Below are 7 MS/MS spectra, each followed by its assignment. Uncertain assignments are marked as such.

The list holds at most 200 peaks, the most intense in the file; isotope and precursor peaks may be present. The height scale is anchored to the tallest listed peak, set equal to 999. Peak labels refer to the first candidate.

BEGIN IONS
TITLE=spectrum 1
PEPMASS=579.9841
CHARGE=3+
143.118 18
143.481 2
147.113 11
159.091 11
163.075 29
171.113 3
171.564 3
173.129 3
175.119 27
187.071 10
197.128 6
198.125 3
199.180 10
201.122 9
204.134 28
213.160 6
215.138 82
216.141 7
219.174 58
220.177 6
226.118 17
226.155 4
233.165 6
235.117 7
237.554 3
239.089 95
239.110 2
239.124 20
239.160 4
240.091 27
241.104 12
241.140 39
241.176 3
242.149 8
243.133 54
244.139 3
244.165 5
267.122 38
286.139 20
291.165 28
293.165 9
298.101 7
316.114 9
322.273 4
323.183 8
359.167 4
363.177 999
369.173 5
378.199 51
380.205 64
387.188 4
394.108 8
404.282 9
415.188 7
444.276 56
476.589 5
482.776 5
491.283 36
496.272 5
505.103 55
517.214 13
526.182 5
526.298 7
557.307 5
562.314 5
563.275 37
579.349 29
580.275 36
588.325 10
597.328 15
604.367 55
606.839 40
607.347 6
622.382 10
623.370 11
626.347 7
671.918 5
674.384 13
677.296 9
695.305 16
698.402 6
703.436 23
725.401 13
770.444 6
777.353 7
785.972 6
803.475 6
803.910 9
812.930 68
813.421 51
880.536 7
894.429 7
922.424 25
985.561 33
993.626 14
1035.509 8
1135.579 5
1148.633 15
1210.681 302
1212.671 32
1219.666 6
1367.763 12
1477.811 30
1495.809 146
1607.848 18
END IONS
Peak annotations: none
Possible peptides: no reliable match

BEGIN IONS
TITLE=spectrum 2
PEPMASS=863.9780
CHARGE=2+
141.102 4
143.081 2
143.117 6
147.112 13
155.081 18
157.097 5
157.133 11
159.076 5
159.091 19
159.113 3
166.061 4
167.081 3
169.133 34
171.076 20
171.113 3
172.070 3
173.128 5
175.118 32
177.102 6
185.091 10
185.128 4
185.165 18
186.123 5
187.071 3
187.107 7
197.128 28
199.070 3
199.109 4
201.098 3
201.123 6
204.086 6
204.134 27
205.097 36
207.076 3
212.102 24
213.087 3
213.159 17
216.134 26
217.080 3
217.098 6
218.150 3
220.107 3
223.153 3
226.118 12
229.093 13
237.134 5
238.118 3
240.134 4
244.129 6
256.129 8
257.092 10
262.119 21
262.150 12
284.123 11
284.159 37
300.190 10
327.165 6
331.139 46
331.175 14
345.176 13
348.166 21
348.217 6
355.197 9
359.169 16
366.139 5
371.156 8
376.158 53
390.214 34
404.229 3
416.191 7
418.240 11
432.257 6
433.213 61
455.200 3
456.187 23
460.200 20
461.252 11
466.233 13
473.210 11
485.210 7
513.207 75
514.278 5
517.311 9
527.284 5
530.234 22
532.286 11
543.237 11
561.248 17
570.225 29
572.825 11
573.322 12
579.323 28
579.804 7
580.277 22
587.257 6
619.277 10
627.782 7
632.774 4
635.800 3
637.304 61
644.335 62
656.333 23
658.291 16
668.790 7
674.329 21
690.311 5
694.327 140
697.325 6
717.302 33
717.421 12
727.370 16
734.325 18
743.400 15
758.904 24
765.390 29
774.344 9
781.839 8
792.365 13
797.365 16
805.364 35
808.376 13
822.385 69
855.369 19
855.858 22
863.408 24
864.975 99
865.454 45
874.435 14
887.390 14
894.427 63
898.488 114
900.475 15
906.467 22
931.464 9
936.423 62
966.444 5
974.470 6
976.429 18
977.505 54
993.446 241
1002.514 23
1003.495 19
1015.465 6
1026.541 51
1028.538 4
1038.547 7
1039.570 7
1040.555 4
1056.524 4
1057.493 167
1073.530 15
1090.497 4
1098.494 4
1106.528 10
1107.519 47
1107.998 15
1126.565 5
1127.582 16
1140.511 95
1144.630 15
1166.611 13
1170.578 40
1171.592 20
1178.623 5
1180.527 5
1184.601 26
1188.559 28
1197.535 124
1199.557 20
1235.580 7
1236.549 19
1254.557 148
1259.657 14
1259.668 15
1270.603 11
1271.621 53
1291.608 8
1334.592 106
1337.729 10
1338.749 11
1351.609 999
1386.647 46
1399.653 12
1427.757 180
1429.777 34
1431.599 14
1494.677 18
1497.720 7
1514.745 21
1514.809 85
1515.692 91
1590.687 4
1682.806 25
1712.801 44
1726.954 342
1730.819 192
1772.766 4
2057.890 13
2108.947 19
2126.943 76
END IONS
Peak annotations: 147.112 y1, 204.134 y2, 390.214 y3, 461.252 y4, 532.286 y5, 1144.630 y10, 572.825 y10^2, 1259.668 y11, 1427.757 y13, 213.159 b2, 300.190 b3, 1337.729 b13, 186.123 y2-H2O, 187.107 y2-NH3, 185.165 a2, 143.117 imm(K(ac)), 159.091 imm(W), 573.322 y10^2 iso1
Possible peptides:
1. VLSPADK[Acetyl]TNVKAAWGK: 0.20
2. VLSPADKTNVK[Acetyl]AAWGK: 0.20

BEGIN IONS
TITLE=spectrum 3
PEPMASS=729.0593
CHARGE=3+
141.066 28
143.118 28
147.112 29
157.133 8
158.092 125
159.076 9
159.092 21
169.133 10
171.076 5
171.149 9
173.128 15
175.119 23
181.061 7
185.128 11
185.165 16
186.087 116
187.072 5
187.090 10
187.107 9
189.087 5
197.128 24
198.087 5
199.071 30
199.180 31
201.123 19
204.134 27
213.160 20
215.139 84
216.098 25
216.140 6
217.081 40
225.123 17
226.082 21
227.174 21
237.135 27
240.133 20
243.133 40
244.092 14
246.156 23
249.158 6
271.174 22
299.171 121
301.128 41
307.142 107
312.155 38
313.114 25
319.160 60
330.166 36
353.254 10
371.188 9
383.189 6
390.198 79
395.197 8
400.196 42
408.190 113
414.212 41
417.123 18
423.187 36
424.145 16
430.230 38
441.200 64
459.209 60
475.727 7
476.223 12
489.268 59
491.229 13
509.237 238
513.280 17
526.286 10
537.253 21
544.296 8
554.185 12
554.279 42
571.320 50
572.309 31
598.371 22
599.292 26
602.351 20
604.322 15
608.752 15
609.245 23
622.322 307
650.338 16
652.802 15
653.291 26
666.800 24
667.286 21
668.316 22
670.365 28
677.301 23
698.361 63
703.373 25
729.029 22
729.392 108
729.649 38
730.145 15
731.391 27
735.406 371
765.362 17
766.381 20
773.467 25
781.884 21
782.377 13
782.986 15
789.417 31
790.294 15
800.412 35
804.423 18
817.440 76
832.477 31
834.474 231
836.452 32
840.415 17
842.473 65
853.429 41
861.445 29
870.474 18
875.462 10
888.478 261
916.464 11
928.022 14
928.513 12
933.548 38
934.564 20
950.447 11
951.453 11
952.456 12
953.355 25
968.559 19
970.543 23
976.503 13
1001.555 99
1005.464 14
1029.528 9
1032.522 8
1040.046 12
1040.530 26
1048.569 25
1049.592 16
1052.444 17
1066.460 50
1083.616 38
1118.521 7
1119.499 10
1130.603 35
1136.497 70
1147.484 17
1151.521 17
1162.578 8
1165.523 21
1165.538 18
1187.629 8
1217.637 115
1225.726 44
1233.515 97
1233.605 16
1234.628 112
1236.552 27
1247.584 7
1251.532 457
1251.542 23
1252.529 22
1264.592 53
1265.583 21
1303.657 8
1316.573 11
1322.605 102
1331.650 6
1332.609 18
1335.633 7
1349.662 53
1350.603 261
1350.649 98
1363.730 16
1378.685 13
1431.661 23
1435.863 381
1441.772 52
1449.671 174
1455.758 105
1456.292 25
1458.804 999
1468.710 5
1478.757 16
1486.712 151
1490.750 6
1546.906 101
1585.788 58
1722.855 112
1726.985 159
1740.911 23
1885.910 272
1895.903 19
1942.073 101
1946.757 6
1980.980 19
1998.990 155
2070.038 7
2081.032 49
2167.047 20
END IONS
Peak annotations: 175.119 y1, 246.156 y2, 571.320 y5, 842.473 y8, 1083.616 y10, 1225.726 y11, 1435.863 y13, 1726.985 y15, 928.022 y16^2, 1942.073 y17, 244.092 b2, 158.092 y1-NH3, 1546.906 y14-NH3, 773.467 y14-H2O^2, 226.082 b2-H2O, 313.114 b3-H2O, 216.098 a2
Possible peptides:
1. ENSQYQPIK[Methyl]LQGTLPVEAR: 0.40

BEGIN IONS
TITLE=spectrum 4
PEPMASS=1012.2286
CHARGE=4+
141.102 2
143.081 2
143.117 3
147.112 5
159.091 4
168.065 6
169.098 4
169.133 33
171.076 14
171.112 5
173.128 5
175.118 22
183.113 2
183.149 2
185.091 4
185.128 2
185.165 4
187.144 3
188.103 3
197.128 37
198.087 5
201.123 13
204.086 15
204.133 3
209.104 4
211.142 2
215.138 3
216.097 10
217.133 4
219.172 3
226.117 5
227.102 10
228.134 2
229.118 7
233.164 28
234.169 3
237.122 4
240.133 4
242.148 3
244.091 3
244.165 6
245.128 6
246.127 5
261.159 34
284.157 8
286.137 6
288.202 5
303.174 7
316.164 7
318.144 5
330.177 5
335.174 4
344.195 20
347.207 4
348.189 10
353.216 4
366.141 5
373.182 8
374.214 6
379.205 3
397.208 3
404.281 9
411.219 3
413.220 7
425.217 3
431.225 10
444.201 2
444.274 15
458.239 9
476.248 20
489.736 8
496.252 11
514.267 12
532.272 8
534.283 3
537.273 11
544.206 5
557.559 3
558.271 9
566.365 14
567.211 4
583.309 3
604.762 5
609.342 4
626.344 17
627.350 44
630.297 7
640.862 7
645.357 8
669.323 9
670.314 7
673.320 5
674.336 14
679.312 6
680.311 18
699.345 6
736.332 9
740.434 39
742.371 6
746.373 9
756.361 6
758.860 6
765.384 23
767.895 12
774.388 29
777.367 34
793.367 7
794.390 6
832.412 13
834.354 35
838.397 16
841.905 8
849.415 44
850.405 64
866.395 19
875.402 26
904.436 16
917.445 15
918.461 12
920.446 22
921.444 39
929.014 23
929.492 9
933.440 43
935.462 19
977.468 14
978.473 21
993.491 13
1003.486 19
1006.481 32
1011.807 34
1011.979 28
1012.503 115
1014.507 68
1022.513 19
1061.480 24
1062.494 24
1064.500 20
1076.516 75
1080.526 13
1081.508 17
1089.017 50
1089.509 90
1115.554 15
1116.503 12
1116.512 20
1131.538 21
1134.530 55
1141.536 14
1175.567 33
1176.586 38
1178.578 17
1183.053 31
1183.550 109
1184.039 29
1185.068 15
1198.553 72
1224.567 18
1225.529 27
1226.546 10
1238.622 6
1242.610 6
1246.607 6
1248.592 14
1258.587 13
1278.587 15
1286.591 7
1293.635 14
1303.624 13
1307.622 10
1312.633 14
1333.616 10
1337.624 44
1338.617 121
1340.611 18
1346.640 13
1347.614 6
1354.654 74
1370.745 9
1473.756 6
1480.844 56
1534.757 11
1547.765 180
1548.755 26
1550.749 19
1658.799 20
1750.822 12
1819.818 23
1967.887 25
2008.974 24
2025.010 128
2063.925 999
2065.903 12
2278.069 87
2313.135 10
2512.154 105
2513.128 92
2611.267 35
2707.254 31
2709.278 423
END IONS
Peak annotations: 175.118 y1, 303.174 y2, 374.214 y3, 537.273 y4, 674.336 y5, 834.354 y6, 933.440 y7, 1061.480 y8, 1198.553 y9, 793.367 y12^2, 1819.818 y14, 2063.925 y16, 1089.017 y17^2, 2278.069 y18, 1183.053 y19^2, 2512.154 y20, 2611.267 y21, 1354.654 y22^2, 209.104 b2, 567.211 b5, 680.311 b6, 850.405 b8, 921.444 b9, 978.473 b10, 489.736 b10^2, 1225.529 b12, 1338.617 b13, 1534.757 b15, 935.462 b18^2, 1248.592 b33^3, 866.395 y13-NH3^2, 604.762 b12-NH3^2, 758.860 b15-H2O^2, 832.412 b16-H2O^2, 1750.822 b17-H2O, 143.117 internal LG-CO, 169.133 internal PV-CO, 171.112 internal LG, 185.128 internal LA, 187.144 internal TL-CO, 197.128 internal PV, 198.087 internal AGS-H2O, 201.123 internal DL-CO, 215.138 internal TL, 216.097 internal AGS, 217.133 internal PF-CO, 228.134 internal NI, 229.118 internal DL, 242.148 internal GLA, 244.091 internal N[Deamidated]Q, 245.128 internal PF, 316.164 internal PFA, 344.195 internal PVF
Possible peptides:
1. AHN[Deamidated]QDLGLAGSC[Carbamidomethyl]LPVFSTLPFAYC[Carbamidomethyl]NIHQVC[Carbamidomethyl]HYAQR: 0.80
2. AHNQ[Deamidated]DLGLAGSC[Carbamidomethyl]LPVFSTLPFAYC[Carbamidomethyl]NIHQVC[Carbamidomethyl]HYAQR: 0.10

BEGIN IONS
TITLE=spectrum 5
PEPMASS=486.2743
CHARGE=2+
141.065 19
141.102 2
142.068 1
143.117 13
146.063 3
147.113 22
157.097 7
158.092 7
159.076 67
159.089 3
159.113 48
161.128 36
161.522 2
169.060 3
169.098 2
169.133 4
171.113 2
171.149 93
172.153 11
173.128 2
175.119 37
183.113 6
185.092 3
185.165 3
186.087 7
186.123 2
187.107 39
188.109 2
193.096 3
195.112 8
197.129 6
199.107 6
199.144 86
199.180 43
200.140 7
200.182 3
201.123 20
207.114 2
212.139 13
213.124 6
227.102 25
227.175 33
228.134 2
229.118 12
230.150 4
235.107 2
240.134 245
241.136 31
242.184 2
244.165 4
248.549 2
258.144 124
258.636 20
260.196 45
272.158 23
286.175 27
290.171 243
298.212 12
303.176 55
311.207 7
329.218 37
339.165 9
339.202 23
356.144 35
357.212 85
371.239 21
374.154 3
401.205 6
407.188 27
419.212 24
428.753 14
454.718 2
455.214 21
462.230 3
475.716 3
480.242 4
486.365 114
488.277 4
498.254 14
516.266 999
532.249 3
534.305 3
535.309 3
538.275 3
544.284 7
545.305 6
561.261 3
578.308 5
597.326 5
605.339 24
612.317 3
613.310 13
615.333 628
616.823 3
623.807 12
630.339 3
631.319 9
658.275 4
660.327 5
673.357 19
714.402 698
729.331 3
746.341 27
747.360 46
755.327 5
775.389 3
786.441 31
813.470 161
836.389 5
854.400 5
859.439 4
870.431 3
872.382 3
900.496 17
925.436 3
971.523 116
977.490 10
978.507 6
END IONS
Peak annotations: 161.128 y1, 290.171 y2, 419.212 y3, 516.266 y4, 258.636 y4^2, 615.333 y5, 714.402 y6, 813.470 y7, 900.496 y8, 159.076 b2, 258.144 b3, 357.212 b4, 143.117 y1-H2O, 272.158 y2-H2O, 401.205 y3-H2O, 498.254 y4-H2O, 597.326 y5-H2O, 141.065 b2-H2O, 240.134 b3-H2O, 339.202 b4-H2O, 230.150 a3, 329.218 a4, 159.113 internal SV-CO, 169.098 internal SV-H2O, 169.133 internal VP-CO, 171.149 internal VV-CO, 187.107 internal SV, 197.129 internal VP, 199.107 internal PE-CO, 199.144 internal VV, 227.102 internal PE, 286.175 internal SVV, 298.212 internal VVV, 356.144 internal PEE, 455.214 internal VPEE, 142.068 b2-H2O iso1, 172.153 internal VV-CO iso1, 188.109 internal SV iso1, 241.136 b3-H2O iso1
Possible peptides:
1. ASVVVPEEK[Methyl]: 0.55
2. ASVVVPEE[Methyl]K: 0.30

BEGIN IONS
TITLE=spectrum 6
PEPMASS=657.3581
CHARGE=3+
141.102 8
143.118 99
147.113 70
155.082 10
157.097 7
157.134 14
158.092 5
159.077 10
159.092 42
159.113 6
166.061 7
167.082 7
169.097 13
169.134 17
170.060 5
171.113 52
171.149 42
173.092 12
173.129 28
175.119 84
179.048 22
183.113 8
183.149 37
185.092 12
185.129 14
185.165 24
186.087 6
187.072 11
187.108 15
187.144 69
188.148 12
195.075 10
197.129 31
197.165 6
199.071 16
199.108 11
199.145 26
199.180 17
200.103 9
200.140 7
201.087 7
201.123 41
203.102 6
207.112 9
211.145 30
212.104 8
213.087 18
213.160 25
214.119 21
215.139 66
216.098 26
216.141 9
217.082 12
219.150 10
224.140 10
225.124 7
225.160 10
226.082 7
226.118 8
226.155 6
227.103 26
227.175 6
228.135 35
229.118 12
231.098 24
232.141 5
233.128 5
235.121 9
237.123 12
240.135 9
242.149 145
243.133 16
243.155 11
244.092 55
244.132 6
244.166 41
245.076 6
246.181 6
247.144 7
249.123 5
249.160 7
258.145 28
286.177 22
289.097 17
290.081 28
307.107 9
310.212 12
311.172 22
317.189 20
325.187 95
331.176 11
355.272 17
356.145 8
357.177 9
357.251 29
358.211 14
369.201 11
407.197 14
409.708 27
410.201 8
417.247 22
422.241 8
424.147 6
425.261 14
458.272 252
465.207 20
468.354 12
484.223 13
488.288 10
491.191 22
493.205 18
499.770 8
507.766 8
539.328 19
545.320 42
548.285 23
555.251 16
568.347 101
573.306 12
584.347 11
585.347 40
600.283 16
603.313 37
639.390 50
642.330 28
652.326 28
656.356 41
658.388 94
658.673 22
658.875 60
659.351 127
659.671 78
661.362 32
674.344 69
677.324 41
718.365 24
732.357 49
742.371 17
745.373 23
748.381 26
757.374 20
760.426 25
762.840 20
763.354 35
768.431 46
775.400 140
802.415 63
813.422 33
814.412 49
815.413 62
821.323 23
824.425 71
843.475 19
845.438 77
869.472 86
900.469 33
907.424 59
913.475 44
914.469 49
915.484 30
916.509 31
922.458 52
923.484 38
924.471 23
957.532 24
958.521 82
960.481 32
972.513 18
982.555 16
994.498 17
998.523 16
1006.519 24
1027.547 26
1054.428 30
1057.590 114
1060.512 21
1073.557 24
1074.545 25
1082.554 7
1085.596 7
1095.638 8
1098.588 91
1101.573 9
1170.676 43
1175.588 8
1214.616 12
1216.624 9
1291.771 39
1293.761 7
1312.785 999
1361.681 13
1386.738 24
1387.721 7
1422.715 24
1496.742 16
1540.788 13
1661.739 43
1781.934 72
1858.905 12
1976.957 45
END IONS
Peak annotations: 147.113 y1, 244.166 y2, 358.211 y3, 568.347 y5, 639.390 y6, 768.431 y7, 869.472 y8, 982.555 y9, 1095.638 y10, 1293.761 y12, 900.469 y16^2, 171.113 b2, 677.324 b6, 226.155 y2-H2O, 539.328 y10-H2O^2, 1781.934 y16-H2O, 143.118 a2
Possible peptides:
1. VAPEE[Methyl]HPTLLTEAPLNPK: 0.20
2. VAPE[Methyl]EHPTLLTEAPLNPK: 0.20

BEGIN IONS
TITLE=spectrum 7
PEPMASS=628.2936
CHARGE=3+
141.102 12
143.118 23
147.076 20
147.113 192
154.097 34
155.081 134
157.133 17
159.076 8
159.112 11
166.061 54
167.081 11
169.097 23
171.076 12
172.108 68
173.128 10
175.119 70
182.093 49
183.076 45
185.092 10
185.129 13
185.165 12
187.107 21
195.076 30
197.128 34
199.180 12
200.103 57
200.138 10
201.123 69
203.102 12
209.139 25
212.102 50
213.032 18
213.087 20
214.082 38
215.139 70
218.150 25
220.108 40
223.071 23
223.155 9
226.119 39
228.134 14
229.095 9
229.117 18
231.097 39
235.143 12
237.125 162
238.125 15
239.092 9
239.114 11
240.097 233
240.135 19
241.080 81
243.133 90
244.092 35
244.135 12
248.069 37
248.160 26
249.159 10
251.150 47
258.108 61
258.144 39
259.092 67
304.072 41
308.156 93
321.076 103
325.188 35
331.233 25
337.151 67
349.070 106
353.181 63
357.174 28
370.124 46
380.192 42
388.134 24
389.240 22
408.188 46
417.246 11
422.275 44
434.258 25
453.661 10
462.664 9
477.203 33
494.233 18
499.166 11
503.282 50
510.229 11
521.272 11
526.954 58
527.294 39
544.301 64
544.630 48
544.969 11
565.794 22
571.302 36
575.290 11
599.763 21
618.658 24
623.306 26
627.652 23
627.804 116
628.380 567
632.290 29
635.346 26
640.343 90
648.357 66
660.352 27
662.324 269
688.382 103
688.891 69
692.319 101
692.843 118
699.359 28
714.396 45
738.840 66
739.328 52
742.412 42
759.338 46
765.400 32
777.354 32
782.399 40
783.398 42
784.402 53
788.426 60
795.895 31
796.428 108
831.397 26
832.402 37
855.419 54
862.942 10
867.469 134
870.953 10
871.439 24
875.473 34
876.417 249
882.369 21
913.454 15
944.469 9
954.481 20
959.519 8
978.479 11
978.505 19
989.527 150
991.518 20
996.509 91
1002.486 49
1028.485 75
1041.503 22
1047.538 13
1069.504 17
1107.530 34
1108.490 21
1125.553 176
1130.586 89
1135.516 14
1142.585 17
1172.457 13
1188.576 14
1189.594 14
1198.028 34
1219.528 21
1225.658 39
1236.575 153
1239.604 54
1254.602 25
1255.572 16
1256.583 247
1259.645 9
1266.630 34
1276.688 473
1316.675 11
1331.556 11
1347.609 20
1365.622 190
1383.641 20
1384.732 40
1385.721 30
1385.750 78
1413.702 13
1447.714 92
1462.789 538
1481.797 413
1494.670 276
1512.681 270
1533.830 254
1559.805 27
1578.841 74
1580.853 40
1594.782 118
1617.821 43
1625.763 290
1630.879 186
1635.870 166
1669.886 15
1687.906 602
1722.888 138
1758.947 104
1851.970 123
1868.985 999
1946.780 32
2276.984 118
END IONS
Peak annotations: 147.113 y1, 389.240 y3, 503.282 y4, 640.343 y5, 796.428 y6, 867.469 y7, 996.509 y8, 1125.553 y9, 1254.602 y10, 1383.641 y11, 692.319 y11^2, 1512.681 y12, 1625.763 y13, 258.108 b2, 258.144 y2-H2O, 978.505 y8-H2O, 1107.530 y9-H2O, 1236.575 y10-H2O, 1365.622 y11-H2O, 1494.670 y12-H2O, 240.097 b2-H2O, 241.080 b2-NH3, 353.181 b3-H2O, 357.174 internal EAK[Formyl], 370.124 internal EEE-H2O, 388.134 internal EEE, 494.233 internal EAK[Formyl]H
Possible peptides:
1. EQLEEEEEAK[Formyl]HNLEK: 0.90
Formula: C78H123N21O33
Calculated mass: 1881.8592 Da
Bonds covered: 12 of 14

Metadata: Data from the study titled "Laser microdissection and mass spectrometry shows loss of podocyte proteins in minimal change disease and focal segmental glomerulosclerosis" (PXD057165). Organism of origin: Homo sapiens. Protein digestion was performed with trypsin. Acquisition was done on Q Exactive.